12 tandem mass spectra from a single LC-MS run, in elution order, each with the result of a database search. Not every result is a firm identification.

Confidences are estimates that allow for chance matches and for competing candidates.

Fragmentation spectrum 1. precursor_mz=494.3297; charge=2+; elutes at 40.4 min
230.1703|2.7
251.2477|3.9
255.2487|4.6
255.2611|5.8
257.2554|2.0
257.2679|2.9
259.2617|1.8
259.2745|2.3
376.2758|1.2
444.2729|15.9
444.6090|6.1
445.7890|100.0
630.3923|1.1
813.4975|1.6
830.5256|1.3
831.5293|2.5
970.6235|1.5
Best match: RASAILK[TMT6plex] (50%)
Annotated peaks: 230.1703 [whole tag] | 376.2758 [y1]

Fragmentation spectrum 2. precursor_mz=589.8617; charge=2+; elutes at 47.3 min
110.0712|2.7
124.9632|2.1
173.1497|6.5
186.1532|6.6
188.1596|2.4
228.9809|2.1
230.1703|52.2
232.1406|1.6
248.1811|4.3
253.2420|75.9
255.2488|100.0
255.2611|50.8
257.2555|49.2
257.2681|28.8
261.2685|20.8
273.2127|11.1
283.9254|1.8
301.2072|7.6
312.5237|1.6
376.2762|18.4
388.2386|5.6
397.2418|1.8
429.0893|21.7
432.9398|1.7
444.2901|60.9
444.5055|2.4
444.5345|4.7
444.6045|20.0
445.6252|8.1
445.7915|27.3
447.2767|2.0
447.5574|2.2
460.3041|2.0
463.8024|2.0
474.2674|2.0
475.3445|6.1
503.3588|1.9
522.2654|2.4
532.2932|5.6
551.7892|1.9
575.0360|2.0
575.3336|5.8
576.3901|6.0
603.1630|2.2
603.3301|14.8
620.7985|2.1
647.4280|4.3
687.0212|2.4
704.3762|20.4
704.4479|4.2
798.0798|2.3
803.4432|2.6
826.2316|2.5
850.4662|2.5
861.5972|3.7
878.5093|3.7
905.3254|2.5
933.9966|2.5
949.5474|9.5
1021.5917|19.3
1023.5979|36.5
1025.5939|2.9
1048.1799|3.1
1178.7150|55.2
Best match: [TMT6plex]-ASSGATVK[TMT6plex] (90%)
Annotated peaks: 1178.7150 [p] | 230.1703 [whole tag] | 704.3762 [b6] | 376.2762 [y1] | 603.3301 [b5] | 273.2127 [a1] | 301.2072 [b1] | 475.3445 [y2] | 576.3901 [y3] | 575.3336 [a5] | 532.2932 [b4] | 388.2386 [b2] | 647.4280 [y4] | 704.4479 [y5] | 878.5093 [y7] | 803.4432 [b7] | 447.2767 [a3]

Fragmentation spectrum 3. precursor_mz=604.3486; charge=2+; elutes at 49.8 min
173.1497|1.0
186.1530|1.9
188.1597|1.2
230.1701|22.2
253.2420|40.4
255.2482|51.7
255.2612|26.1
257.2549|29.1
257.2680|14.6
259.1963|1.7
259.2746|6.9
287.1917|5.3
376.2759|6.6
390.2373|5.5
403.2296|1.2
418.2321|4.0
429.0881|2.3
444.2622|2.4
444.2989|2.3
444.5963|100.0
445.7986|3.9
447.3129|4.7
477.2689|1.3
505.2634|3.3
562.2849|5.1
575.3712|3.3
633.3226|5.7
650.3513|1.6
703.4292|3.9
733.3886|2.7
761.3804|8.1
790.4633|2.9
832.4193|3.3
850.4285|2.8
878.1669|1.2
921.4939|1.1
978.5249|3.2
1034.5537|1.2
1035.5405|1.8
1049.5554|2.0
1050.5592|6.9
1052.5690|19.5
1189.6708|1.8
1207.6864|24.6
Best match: [TMT6plex]-GMSGAQAK[TMT6plex] (90%)
Annotated peaks: 1207.6864 [p] | 230.1701 [whole tag] | 761.3804 [b6] | 376.2759 [y1] | 633.3226 [b5] | 390.2373 [a2] | 287.1917 [b1] | 562.2849 [b4] | 447.3129 [y2] | 418.2321 [b2] | 703.4292 [y5] | 575.3712 [y3] | 505.2634 [b3] | 832.4193 [b7] | 790.4633 [y6] | 733.3886 [a6] | 259.1963 [a1] | 477.2689 [a3] | 921.4939 [y7]

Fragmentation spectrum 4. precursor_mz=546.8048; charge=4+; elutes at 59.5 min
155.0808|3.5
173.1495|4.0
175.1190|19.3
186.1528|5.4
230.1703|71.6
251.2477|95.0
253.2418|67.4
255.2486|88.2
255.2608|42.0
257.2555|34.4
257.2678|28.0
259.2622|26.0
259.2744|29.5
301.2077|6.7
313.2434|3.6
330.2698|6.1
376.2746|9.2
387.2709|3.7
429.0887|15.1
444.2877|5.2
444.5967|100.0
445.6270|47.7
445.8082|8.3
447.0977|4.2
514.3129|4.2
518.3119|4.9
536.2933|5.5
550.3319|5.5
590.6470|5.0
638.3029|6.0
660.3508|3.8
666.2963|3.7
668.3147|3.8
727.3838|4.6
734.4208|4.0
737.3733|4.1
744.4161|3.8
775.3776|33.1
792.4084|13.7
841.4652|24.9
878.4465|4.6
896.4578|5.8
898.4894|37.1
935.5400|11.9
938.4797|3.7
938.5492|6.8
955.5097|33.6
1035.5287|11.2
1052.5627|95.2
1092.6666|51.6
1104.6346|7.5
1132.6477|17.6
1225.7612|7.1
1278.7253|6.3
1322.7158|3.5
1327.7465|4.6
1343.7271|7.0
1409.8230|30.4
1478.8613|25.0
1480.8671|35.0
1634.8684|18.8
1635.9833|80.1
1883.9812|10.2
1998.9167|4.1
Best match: [TMT6plex]-ASGTNDK[TMT6plex]PGGPH[Carbamidomethyl]YVLR (90%)
Annotated peaks: 1052.5627 [y9] | 230.1703 [whole tag] | 898.4894 [y7] | 955.5097 [y8] | 775.3776 [b6] | 1409.8230 [y10] | 841.4652 [y6] | 175.1190 [y1] | 1634.8684 [b12] | 1132.6477 [b7] | 1035.5287 [y9-NH3] | 1883.9812 [y15] | 1104.6346 [a7] | 1343.7271 [b10] | 301.2077 [b1] | 550.3319 [y4] | 727.3838 [y5-NH3] | 660.3508 [b5] | 744.4161 [y5] | 387.2709 [y3] | 666.2963 [int. PGGPH[Carbamidomethyl]Y] | 938.4797 [y8-NH3]

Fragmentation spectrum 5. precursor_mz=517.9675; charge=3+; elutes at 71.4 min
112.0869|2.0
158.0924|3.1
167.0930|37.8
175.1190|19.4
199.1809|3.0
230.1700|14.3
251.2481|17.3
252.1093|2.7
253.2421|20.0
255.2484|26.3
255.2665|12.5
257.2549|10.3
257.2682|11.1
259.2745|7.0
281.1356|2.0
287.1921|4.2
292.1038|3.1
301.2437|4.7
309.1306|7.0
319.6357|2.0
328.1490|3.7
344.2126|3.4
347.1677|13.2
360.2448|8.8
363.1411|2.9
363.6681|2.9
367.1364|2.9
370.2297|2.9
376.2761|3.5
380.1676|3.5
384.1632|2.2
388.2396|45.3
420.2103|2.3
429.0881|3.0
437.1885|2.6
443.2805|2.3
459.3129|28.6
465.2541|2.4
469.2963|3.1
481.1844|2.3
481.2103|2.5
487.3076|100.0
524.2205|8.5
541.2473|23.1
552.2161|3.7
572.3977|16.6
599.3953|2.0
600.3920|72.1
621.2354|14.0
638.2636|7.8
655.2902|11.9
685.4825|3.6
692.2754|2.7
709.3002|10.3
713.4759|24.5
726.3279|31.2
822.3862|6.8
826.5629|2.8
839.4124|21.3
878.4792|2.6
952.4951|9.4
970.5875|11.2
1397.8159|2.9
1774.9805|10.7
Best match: [TMT6plex]-GTVIIIANH[Carbamidomethyl]GDR (75%)
Annotated peaks: 487.3076 [b3] | 600.3920 [b4] | 388.2396 [b2] | 726.3279 [y6] | 459.3129 [a3] | 713.4759 [b5] | 541.2473 [y4] | 839.4124 [y7] | 175.1190 [y1] | 572.3977 [a4] | 230.1700 [whole tag] | 347.1677 [y3] | 655.2902 [y5] | 709.3002 [y6-NH3] | 952.4951 [y8] | 360.2448 [a2] | 524.2205 [y4-NH3] | 638.2636 [y5-NH3] | 309.1306 [int. NH[Carbamidomethyl]] | 822.3862 [y7-NH3] | 287.1921 [b1] | 328.1490 [y5++] | 685.4825 [a5] | 380.1676 [int. ANH[Carbamidomethyl]] | 469.2963 [b3-H2O] | 158.0924 [y1-NH3] | 363.6681 [y6++] | 367.1364 [int. H[Carbamidomethyl]GD] | 370.2297 [b2-H2O] | 826.5629 [b6] | 252.1093 [int. H[Carbamidomethyl]G] | 437.1885 [int. ANH[Carbamidomethyl]G] | 420.2103 [y7++] | 319.6357 [y5-NH3++] | 112.0869 [Imm-R-NH3] | 281.1356 [int. NH[Carbamidomethyl]-CO]

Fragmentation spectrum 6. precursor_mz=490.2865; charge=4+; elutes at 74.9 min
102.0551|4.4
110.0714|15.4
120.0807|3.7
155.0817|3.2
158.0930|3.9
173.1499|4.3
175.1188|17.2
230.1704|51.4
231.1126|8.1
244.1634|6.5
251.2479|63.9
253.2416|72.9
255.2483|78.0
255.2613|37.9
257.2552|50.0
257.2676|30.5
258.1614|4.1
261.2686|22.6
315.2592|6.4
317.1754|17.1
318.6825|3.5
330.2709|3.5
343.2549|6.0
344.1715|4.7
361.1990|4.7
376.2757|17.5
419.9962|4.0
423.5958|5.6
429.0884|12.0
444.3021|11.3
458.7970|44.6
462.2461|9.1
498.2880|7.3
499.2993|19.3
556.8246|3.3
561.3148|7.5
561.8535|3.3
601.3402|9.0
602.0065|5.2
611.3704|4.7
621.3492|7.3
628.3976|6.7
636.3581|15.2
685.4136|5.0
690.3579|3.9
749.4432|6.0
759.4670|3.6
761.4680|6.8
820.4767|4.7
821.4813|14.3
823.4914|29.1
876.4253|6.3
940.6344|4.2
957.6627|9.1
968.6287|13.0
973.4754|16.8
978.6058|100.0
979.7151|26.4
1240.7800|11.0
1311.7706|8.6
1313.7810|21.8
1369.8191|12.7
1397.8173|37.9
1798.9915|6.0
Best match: [TMT6plex]-RELK[TMT6plex]PGEEVTWR (90%)
Annotated peaks: 230.1704 [whole tag] | 1397.8173 [b8] | 175.1188 [y1] | 973.4754 [y8] | 968.6287 [b4-NH3] | 1369.8191 [a8] | 462.2461 [y3] | 561.3148 [y4] | 498.2880 [b2-NH3] | 628.3976 [b3] | 876.4253 [y7] | 423.5958 [b7+++] | 344.1715 [y2-NH3] | 611.3704 [b3-NH3] | 361.1990 [y2] | 102.0551 [Imm-E] | 258.1614 [b2++] | 690.3579 [y5] | 158.0930 [y1-NH3] | 561.8535 [b6-NH3++]

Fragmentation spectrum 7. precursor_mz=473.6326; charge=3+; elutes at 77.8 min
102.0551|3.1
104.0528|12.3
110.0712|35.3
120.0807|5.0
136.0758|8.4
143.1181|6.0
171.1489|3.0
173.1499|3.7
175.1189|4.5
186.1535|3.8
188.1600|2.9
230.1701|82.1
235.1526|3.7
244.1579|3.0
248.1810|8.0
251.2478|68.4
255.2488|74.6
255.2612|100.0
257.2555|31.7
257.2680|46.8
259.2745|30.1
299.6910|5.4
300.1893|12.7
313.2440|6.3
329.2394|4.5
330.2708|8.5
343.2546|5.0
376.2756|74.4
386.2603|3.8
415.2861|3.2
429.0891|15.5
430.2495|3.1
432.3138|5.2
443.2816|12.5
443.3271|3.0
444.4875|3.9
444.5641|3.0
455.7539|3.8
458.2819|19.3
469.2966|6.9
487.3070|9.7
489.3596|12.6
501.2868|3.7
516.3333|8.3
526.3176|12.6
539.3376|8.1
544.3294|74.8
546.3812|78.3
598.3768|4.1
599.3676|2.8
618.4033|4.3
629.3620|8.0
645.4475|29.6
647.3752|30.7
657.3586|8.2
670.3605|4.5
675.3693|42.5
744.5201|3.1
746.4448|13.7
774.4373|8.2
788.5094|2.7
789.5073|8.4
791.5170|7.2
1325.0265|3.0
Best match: EK[TMT6plex]GMVVGIK[TMT6plex] (99%)
Annotated peaks: 230.1701 [whole tag] | 546.3812 [y3] | 544.3294 [b3] | 376.2756 [y1] | 675.3693 [b4] | 647.3752 [a4] | 645.4475 [y4] | 458.2819 [y7-NH3++] | 746.4448 [a5] | 526.3176 [b3-H2O] | 489.3596 [y2] | 104.0528 [Imm-M] | 487.3070 [b2] | 516.3333 [a3] | 657.3586 [b4-H2O] | 774.4373 [b5] | 469.2966 [b2-H2O] | 235.1526 [b2-H2O++] | 744.5201 [y5] | 102.0551 [a1] | 244.1579 [b2++]

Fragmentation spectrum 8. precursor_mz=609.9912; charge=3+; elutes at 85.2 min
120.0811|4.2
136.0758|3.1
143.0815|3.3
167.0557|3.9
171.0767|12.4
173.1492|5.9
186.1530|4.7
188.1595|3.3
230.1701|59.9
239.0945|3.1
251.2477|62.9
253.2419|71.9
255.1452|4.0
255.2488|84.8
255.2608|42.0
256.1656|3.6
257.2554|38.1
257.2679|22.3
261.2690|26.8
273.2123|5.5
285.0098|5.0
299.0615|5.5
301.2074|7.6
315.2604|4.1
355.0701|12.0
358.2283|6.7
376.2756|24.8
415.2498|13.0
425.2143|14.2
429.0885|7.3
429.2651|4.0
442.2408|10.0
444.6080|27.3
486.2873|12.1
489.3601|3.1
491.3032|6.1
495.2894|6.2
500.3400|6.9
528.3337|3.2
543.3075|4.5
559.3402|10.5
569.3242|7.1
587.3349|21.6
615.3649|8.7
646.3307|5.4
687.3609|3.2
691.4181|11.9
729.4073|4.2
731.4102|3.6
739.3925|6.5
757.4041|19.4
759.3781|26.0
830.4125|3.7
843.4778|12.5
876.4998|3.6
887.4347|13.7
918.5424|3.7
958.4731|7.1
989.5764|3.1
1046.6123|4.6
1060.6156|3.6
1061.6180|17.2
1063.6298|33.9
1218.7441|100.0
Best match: [TMT6plex]-GAAGTP[Oxidation]GIAGAP[Oxidation]GFP[Oxidation]GPR (70%)
Annotated peaks: 230.1701 [whole tag] | 759.3781 [y7] | 587.3349 [b5] | 757.4041 [b7] | 425.2143 [y4-NH3] | 887.4347 [y9] | 486.2873 [b4] | 559.3402 [a5] | 442.2408 [y4] | 958.4731 [y10] | 569.3242 [b5-H2O] | 358.2283 [b2] | 739.3925 [b7-H2O] | 646.3307 [y6] | 120.0811 [Imm-F] | 729.4073 [a7] | 255.1452 [y2-NH3] | 429.2651 [b3] | 830.4125 [y8]

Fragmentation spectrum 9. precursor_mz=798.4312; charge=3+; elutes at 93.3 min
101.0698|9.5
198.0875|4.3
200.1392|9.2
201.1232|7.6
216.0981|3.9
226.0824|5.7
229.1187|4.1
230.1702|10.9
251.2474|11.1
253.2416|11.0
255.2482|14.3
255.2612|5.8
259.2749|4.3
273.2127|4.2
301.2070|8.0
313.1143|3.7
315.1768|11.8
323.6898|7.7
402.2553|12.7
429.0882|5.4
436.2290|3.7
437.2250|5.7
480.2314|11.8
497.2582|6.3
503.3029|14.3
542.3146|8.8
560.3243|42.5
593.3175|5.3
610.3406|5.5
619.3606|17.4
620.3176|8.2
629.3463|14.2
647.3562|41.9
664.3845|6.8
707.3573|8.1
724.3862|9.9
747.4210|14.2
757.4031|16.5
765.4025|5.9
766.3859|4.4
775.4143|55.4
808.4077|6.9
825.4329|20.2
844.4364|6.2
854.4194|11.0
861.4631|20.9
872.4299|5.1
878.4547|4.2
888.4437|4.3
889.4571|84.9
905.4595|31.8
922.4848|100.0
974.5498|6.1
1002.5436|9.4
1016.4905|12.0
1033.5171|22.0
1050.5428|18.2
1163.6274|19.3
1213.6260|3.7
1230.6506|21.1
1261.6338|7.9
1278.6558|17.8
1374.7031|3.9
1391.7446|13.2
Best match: [TMT6plex]-ATTGSQNILDIQPTNIH[Carbamidomethyl]QR (70%)
Annotated peaks: 922.4848 [y7] | 889.4571 [b7] | 775.4143 [b6] | 560.3243 [b4] | 647.3562 [b5] | 905.4595 [y7-NH3] | 1033.5171 [y8-NH3] | 1230.6506 [b10] | 861.4631 [a7] | 825.4329 [y6] | 1163.6274 [y9] | 1050.5428 [y8] | 1278.6558 [y10] | 619.3606 [a5] | 757.4031 [b6-H2O] | 503.3029 [b3] | 629.3463 [b5-H2O] | 747.4210 [a6] | 1391.7446 [y11] | 402.2553 [b2] | 480.2314 [y3-NH3] | 230.1702 [whole tag] | 724.3862 [y5] | 101.0698 [Imm-Q] | 1002.5436 [b8] | 542.3146 [b4-H2O] | 620.3176 [int. PTNIH[Carbamidomethyl]] | 707.3573 [y5-NH3] | 301.2070 [b1] | 1261.6338 [y10-NH3] | 201.1232 [int. LD-CO] | 808.4077 [y6-NH3] | 497.2582 [y3] | 974.5498 [a8] | 610.3406 [y4] | 593.3175 [y4-NH3] | 872.4299 [b7-NH3] | 198.0875 [int. SQ-H2O] | 273.2127 [a1] | 229.1187 [int. LD] | 1374.7031 [y11-NH3] | 216.0981 [int. SQ] | 1213.6260 [b10-NH3] | 436.2290 [int. IH[Carbamidomethyl]Q]

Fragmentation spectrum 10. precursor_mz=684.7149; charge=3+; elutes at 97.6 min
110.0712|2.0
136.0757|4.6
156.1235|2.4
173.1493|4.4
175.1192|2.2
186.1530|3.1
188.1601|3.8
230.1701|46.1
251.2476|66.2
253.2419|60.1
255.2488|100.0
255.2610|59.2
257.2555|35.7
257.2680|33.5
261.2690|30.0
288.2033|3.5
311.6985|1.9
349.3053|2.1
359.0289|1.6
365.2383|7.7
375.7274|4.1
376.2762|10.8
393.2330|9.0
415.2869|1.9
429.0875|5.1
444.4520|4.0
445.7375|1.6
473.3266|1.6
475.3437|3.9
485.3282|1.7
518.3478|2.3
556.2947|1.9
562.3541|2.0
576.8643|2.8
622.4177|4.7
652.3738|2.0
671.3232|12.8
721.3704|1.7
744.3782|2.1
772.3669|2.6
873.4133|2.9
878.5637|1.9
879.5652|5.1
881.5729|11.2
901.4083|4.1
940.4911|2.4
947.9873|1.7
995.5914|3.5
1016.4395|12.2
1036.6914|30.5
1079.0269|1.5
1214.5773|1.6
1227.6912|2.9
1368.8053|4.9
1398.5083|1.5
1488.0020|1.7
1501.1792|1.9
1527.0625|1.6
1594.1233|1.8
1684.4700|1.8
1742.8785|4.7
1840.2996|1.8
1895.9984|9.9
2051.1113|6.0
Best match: [TMT6plex]-YYDTEN[Deamidated]GK[TMT6plex]FVK[TMT6plex] (90%)
Annotated peaks: 230.1701 [whole tag] | 1036.6914 [y5] | 671.3232 [b3] | 1016.4395 [b6] | 376.2762 [y1] | 393.2330 [b1] | 365.2383 [a1] | 622.4177 [y3] | 136.0757 [Imm-Y] | 901.4083 [b5] | 475.3437 [y2] | 873.4133 [a5] | 772.3669 [b4] | 744.3782 [a4] | 556.2947 [b2]

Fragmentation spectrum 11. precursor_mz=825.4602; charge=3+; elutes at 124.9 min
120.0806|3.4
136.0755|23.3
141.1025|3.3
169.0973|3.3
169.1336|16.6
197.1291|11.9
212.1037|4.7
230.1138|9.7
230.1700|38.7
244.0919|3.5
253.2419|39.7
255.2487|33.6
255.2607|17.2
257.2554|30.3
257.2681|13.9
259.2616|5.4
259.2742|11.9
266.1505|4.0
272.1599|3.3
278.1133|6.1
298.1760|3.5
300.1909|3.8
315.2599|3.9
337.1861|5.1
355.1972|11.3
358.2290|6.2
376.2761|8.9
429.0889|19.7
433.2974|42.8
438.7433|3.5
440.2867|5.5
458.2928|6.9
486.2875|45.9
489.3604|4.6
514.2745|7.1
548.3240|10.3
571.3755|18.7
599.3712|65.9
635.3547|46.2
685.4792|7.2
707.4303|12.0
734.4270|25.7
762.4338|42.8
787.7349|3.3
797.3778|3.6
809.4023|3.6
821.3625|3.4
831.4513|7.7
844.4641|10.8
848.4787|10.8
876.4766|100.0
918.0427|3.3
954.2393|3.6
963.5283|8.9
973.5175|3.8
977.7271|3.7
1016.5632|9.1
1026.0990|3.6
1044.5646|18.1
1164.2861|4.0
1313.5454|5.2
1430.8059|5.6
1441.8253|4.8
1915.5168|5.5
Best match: [TMT6plex]-GAQIYNPAPVTGLTQVSDGK[TMT6plex] (99%)
Annotated peaks: 876.4766 [b6] | 599.3712 [b4] | 635.3547 [y4] | 486.2875 [b3] | 762.4338 [b5] | 433.2974 [y2] | 230.1700 [whole tag] | 734.4270 [y5] | 136.0755 [Imm-Y] | 571.3755 [a4] | 1044.5646 [b8] | 169.1336 [int. PV-CO] | 197.1291 [int. PV] | 355.1972 [int. PVTG] | 848.4787 [a6] | 548.3240 [y3] | 230.1138 [int. TQ] | 376.2761 [y1] | 963.5283 [y7] | 458.2928 [a3] | 358.2290 [b2] | 278.1133 [int. YN] | 1430.8059 [y12] | 212.1037 [int. NP] | 266.1505 [y3-NH3++] | 298.1760 [int. PVT] | 169.0973 [int. PA] | 272.1599 [int. TGL] | 141.1025 [int. PA-CO]

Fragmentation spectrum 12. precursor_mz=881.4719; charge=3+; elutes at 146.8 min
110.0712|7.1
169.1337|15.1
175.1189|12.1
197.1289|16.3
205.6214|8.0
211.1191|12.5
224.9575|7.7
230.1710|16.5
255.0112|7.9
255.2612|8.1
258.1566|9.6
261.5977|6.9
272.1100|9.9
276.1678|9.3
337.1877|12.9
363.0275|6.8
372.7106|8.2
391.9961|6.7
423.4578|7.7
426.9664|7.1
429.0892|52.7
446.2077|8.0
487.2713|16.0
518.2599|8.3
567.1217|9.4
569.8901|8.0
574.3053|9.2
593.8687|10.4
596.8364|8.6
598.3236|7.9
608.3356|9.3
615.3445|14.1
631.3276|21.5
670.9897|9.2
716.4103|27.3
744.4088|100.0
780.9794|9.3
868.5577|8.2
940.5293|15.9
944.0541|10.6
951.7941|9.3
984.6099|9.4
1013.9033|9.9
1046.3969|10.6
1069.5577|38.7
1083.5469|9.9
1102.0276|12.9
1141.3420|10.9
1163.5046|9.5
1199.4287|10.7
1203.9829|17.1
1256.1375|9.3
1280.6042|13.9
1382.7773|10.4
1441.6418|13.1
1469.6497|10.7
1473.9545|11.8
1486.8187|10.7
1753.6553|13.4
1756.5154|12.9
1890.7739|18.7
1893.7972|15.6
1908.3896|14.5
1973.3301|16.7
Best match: [TMT6plex]-AAN[Deamidated]SGLPVASVATGFPAGQTPLETR (85%)
Annotated peaks: 744.4088 [b6] | 1069.5577 [y10] | 716.4103 [a6] | 631.3276 [b5] | 230.1710 [whole tag] | 487.2713 [b3] | 940.5293 [b8] | 615.3445 [y5] | 175.1189 [y1] | 258.1566 [y2-H2O] | 276.1678 [y2] | 574.3053 [b4] | 598.3236 [y5-NH3]

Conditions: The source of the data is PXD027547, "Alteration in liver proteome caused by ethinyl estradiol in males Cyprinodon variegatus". Derived from Cyprinodon variegatus. The protease used was trypsin. Instrument of acquisition: LTQ Orbitrap Elite.